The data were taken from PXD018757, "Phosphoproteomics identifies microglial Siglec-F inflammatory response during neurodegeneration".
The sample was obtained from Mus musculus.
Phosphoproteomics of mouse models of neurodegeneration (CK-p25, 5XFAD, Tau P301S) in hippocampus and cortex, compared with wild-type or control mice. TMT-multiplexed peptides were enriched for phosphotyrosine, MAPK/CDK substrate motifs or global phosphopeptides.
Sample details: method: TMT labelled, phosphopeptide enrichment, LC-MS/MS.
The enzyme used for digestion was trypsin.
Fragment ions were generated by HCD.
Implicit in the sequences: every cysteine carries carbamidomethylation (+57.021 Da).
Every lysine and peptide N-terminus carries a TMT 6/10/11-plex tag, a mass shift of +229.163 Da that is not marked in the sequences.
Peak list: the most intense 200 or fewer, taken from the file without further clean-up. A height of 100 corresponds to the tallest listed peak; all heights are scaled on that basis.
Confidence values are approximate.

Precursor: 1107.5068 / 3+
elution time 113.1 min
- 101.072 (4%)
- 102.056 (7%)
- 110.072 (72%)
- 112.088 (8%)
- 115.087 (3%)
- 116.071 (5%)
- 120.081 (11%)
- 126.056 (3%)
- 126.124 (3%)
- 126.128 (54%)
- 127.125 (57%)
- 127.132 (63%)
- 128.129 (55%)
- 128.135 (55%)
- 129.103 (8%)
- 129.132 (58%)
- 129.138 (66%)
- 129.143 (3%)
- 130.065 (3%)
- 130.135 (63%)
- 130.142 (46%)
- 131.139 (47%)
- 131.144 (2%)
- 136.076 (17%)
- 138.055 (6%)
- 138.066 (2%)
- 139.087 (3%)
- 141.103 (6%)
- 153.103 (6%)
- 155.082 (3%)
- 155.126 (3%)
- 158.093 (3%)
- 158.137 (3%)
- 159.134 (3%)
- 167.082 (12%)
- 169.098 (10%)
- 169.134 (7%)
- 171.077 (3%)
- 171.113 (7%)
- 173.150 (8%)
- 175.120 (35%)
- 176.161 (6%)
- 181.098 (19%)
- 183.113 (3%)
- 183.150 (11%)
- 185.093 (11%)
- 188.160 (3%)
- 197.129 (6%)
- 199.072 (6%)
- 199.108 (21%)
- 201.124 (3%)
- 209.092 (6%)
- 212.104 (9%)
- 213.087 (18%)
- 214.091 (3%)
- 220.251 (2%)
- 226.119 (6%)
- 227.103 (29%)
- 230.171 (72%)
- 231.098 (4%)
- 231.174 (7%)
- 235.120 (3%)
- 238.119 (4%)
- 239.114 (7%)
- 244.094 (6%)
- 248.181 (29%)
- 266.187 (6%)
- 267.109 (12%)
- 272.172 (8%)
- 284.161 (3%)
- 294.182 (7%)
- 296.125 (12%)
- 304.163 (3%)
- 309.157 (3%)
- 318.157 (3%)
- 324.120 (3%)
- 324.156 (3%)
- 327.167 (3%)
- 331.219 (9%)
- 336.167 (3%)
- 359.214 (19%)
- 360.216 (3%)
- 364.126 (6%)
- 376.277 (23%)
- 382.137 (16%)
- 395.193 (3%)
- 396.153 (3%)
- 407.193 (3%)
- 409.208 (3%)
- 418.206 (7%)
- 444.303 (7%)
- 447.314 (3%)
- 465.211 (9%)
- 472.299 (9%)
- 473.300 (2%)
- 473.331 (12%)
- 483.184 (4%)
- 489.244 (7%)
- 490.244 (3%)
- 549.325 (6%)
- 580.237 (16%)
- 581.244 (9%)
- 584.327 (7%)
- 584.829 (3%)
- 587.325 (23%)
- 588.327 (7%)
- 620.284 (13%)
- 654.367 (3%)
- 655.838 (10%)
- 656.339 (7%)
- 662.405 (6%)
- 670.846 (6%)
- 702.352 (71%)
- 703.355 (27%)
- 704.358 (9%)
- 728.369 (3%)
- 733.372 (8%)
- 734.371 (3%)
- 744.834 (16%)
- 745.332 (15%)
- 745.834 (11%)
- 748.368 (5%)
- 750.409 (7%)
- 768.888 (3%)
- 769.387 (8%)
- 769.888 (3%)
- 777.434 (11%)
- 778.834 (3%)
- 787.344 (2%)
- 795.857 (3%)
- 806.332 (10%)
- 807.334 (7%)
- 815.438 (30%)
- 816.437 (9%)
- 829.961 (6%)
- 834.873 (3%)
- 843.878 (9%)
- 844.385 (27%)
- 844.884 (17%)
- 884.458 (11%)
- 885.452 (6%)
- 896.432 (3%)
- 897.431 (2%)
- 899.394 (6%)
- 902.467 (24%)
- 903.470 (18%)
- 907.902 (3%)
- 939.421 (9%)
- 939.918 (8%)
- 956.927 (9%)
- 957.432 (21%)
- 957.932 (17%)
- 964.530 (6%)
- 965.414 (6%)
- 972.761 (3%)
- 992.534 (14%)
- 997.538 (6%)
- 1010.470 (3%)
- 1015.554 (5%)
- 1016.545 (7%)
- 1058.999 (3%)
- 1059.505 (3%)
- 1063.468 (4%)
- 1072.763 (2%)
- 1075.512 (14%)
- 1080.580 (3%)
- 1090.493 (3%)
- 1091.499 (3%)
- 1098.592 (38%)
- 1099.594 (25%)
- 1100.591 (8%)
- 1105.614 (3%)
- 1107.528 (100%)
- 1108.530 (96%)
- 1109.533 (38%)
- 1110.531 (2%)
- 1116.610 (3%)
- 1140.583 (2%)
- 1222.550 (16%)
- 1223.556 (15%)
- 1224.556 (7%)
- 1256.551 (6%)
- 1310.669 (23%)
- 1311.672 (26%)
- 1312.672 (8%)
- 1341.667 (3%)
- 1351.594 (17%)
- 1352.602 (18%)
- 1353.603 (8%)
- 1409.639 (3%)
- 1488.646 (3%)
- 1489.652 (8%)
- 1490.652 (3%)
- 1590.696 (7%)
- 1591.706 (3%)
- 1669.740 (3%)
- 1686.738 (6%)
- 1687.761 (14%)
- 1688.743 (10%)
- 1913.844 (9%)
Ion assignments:
- y1 +R, 175.120
- y2 +E, 304.163
- y3 +N, 418.206
- y4 +A, 489.244
- y5 +M, 620.284
- y6 +L, 733.372
- y7 +Y, 896.432
- y8 +N, 1010.470
- y10 +DP, 1222.550
- y11 +E, 1351.594
- y12 +H, 1488.646
- y12 2+, 744.834
- y14 2+ +PT, 843.878
- y16 2+ +PE, 956.927
- b1 +E, 359.214
- b2 +L, 472.299
- b3 +D, 587.325
- b4 +D, 702.352
- b5 +I, 815.438
- b6 +S, 902.467
- b7 +L, 1015.554
- y1-NH3, 158.093
- y9-NH3, 1090.493
- y14-NH3, 1669.740
- y14-H2O 2+, 834.873
- y15-H2O 2+, 899.394
- b6-H2O, 884.458
- b7-H2O, 997.538
- b8-H3PO4, 1098.592
- b10-H3PO4, 1310.669
- a1, 331.219
- a2, 444.303
- internal-PTH-H2O, 318.157
- internal-PEP, 324.156
- internal-PTH, 336.167
- internal-SLT[Phospho]-H2O, 364.126
- internal-SLT[Phospho], 382.137
- internal-EPTH, 465.211
- internal-THED, 483.184
- internal-PTHED, 580.237
- imm. E, 102.056
- imm. H, 110.072
- imm. R-NH3, 112.088
- imm. Y, 136.076
- cleaved tag, 230.171
- reporter, 126.124
- reporter, 126.128
- reporter, 127.125
- reporter, 127.132
- reporter, 128.129
- reporter, 128.135
- reporter, 129.132
- reporter, 129.138
- reporter, 129.143
- reporter, 130.135
- reporter, 130.142
- reporter, 131.139
- reporter, 131.144
- cleaved tag M+1, 231.174
- b1 M+1, 360.216
- b2 M+1, 473.300
- y4 M+1, 490.244
- internal-PTHED M+1, 581.244
- b3 M+1, 588.327
- b4 M+1, 703.355
- b4 M+2, 704.358
- y6 M+1, 734.371
- y12 2+ M+1, 745.332
- y12 2+ M+2, 745.834
- b5 M+1, 816.437
- y7 M+1, 897.431
- b6 M+1, 903.470
- y9-NH3 M+1, 1091.499
- b8-H3PO4 M+1, 1099.594
- b8-H3PO4 M+2, 1100.591
- y10 M+1, 1223.556
- y10 M+2, 1224.556
- b10-H3PO4 M+1, 1311.672
- b10-H3PO4 M+2, 1312.672
- y11 M+1, 1352.602
- y11 M+2, 1353.603
Suggested sequence: ELDDISLT[Phospho]PDPEPTHEDPNYLMANER
P(correct): 0.99
Mods: phosphorylation on T8
Elemental formula: C136[13C]4H216N34[15N]O54PS
Calculated mass: 3319.4795 Da
Bonds covered: 20 of 25
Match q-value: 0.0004
Precursor neutral mass: 3319.499 Da
Residues the ladder does not order: T8-D10, P11-E12, P13-T14, D17-P18